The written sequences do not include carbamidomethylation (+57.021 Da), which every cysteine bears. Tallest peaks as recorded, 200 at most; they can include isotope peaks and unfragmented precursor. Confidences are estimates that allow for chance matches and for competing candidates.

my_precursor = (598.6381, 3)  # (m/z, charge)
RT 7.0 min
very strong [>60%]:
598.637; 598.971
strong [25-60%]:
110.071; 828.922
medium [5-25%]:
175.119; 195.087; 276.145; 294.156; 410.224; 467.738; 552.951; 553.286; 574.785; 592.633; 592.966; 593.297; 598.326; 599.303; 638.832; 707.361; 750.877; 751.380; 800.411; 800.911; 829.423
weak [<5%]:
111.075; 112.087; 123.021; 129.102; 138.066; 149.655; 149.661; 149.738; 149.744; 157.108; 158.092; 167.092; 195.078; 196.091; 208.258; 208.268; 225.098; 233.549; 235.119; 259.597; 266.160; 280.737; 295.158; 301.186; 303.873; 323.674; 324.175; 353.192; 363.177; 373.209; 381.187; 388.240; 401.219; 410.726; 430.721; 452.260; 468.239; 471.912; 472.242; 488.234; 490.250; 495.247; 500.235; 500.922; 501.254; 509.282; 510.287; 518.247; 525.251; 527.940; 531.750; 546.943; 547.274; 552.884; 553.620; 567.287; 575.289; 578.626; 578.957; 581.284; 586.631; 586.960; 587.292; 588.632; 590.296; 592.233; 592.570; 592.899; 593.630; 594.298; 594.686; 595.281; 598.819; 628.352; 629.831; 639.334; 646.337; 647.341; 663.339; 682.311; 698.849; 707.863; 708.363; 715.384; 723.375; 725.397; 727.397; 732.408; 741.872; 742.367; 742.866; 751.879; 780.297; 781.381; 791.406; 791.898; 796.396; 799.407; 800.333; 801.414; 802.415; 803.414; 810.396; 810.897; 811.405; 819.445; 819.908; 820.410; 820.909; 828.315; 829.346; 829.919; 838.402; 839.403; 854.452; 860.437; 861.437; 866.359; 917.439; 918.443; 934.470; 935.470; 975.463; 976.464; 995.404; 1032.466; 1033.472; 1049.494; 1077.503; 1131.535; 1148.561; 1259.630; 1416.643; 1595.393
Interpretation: HGVSHKVDDSSGSIGRR - very strong, 99%
Modified residues: none
Chemical formula: C72H120N28O26
Precursor mass error: -0.2 ppm
Matched intensity: 90%
Bond coverage: 12 of 16
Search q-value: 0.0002
Protein match: Glycine--tRNA ligase (GARS1, P41250)
Location: 641-657
Organism: Homo sapiens
Observed mass: 1792.892 Da
Residues whose order the peaks leave open: S11-I14, G15-R16
Peak labels: 110.071 [immonium H]; 111.075 [immonium H 13C]; 112.087 [immonium R-NH3]; 157.108 [y1-H2O+]; 158.092 [y1-NH3+]; 167.092 [a2+]; 175.119 [y1+]; 195.087 [b2+]; 196.091 [b2+ 13C]; 225.098 [internal SH]; 266.160 [a3+]; 276.145 [b3-H2O+]; 294.156 [b3+]; 295.158 [b3+ 13C]; 323.674 [b6++]; 324.175 [b6++ 13C]; 353.192 [a4+]; 363.177 [b4-H2O+]; 373.209 [b7++]; 381.187 [b4+]; 388.240 [y3+]; 401.219 [y8-H2O++]; 410.224 [y8++]; 410.726 [y8++ 13C]; 430.721 [b8++]; 452.260 [internal VSHK]; 467.738 [y9++]; 468.239 [y9++ 13C]; 488.234 [b9++]; 490.250 [a5+]; 500.235 [b5-H2O+]; 500.922 [y14+++]; 518.247 [b5+]; 525.251 [y10++]; 531.750 [b10++]; 552.951 [y16+++]; 553.286 [y16+++ 13C]; 553.620 [y16+++ 13C2]; 574.785 [y11++]; 575.289 [y11++ 13C]; 592.633 [p-H2O+++]; 592.966 [p-NH3+++]; 593.297 [p-NH3+++ 13C]; 593.630 [p-NH3+++ 13C2]; 598.637 [p+++]; 598.971 [p+++ 13C]; 599.303 [p+++ 13C2]; 628.352 [y6-NH3+]; 629.831 [y12-H2O++]; 638.832 [y12++]; 639.334 [y12++ 13C]; 646.337 [b6+]; 647.341 [b6+ 13C]; 698.849 [y13-NH3++]; 707.361 [y13++]; 707.863 [y13++ 13C]; 708.363 [y13++ 13C2]; 715.384 [y7-NH3+]; 727.397 [b7-H2O+]; 732.408 [y7+]; 741.872 [y14-H2O++]; 742.367 [y14-NH3++]; 742.866 [y14-NH3++ 13C]; 750.877 [y14++]; 751.380 [y14++ 13C]; 751.879 [y14++ 13C2]; 791.406 [y15-H2O++]; 791.898 [y15-NH3++]; 800.411 [y15++]; 800.911 [y15++ 13C]; 801.414 [y15++ 13C2]; 810.396 [b16++]; 810.897 [b16++ 13C]; 811.405 [b16++ 13C2]; 819.445 [y8+]; 820.410 [y16-NH3++]; 820.909 [y16-NH3++ 13C]; 828.922 [y16++]; 829.423 [y16++ 13C]; 829.919 [y16++ 13C2]; 860.437 [b8+]; 861.437 [b8+ 13C]; 917.439 [y9-NH3+]; 918.443 [y9-NH3+ 13C]; 934.470 [y9+]; 935.470 [y9+ 13C]; 975.463 [b9+]; 976.464 [b9+ 13C]; 1032.466 [y10-NH3+]; 1033.472 [y10-NH3+ 13C]; 1049.494 [y10+]; 1148.561 [y11+]; 1259.630 [y12-NH3+]

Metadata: Organism(s): Homo sapiens. Conditions of this sample: material: right atrium biopsy; clinical group: mitral valve regurgitation; fraction: 9. The digesting enzyme was trypsin. Instrument and fragmentation method: Q Exactive, HCD.